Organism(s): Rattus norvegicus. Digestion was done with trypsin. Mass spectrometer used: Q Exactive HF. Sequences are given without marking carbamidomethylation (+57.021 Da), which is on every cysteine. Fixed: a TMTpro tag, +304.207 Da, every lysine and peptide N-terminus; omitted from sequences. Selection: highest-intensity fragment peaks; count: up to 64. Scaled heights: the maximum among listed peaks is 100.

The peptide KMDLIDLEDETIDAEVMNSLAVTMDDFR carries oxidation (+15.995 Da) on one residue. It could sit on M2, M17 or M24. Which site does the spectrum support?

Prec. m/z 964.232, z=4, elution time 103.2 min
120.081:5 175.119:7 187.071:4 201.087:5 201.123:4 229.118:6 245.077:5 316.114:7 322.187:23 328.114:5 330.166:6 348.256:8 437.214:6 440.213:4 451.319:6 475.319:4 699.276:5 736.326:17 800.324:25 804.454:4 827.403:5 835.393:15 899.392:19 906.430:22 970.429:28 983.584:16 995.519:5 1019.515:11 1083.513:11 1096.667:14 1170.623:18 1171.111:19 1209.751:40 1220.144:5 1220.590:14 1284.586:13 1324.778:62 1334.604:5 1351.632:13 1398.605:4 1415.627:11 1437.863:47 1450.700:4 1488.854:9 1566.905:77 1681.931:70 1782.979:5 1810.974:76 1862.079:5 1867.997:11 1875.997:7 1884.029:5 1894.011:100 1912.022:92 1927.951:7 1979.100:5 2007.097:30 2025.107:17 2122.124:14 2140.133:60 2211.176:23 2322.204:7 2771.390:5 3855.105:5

The modification must be on M24, not on M17, to fit y6 at 800.324, y7 at 899.392 and y8 at 970.429. What is seen for b8 at 1566.905, b10 at 1810.974 and b11 at 1912.022 fits M24 and does not fit M2. The answer is M24, corresponding to KMDLIDLEDETIDAEVMNSLAVTM[Oxidation]DDFR.

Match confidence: very high
Labelled peaks:
Imm-F	120.08
y1	175.12
internal DA	187.07
internal AE	201.09
internal SL	201.12
internal DL	229.12
internal ED	245.08
internal DAE	316.11
y2	322.19
internal TID	330.17
y3	437.21
y5	699.28
y6-64	736.33
y6	800.32
y7-64	835.39
y7	899.39
y8-64	906.43
y8	970.43
b3	983.58
y9-64	1019.52
y9	1083.51
b4	1096.67
b5	1209.75
b16^2	1220.14
y11-64	1220.59
y11	1284.59
b6	1324.78
y12-64	1351.63
y12-17	1398.61
y12	1415.63
b7	1437.86
y13-64	1450.70
b8	1566.91
b9	1681.93
a10	1782.98
b10	1810.97
a11	1884.03
b11-18	1894.01
b11	1912.02
b12-18	2007.10
b12	2025.11
b13-18	2122.12
b13	2140.13
b14	2211.18
b15-18	2322.20
b19	2771.39